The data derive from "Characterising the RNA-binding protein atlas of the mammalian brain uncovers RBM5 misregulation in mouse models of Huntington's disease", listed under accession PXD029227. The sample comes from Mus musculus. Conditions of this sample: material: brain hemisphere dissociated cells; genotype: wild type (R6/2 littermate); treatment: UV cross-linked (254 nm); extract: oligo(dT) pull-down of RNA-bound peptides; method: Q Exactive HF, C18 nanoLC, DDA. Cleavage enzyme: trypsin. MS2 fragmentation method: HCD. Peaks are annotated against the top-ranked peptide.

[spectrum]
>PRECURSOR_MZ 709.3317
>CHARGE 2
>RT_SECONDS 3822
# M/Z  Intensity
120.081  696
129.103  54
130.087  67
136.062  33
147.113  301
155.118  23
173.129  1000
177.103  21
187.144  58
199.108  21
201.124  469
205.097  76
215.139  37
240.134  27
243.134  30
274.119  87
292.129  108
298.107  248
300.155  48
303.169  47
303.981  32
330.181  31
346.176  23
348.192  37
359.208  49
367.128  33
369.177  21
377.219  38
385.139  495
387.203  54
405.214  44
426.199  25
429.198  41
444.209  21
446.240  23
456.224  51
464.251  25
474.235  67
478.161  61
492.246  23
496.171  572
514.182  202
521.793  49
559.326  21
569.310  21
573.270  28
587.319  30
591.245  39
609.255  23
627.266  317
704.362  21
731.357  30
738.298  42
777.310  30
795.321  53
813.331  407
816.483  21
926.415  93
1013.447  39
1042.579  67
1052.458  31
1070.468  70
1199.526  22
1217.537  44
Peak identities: 147.113 (y1); 298.107 (y2); 385.139 (y3); 514.182 (y4); 627.266 (y5); 813.331 (y7); 926.415 (y8); 1013.447 (y9); 1070.468 (y10); 1217.537 (y11); 201.124 (b2); 348.192 (b3); 405.214 (b4); 492.246 (b5); 129.103 (y1-H2O); 130.087 (y1-NH3); 367.128 (y3-H2O); 496.171 (y4-H2O); 609.255 (y5-H2O); 738.298 (y6-H2O); 795.321 (y7-H2O); 1052.458 (y10-H2O); 1199.526 (y11-H2O); 330.181 (b3-H2O); 387.203 (b4-H2O); 474.235 (b5-H2O); 587.319 (b6-H2O); 173.129 (a2); 377.219 (a4); 464.251 (a5); 177.103 (internal FG-CO); 205.097 (internal FG); 215.139 (internal EI-CO); 243.134 (internal EI); 274.119 (internal FGS-H2O); 292.129 (internal FGS); 300.155 (internal IGE); 429.198 (internal GEIE); 120.081 (imm F)
Putative IDs:
- SLFGSIGEIESC(+47.98)K (90%)
Mods: trioxidation on C12 | Formula: C59H96N14O24S | Error: +3.2 ppm | Backbone bonds with an ion: 10 of 12 | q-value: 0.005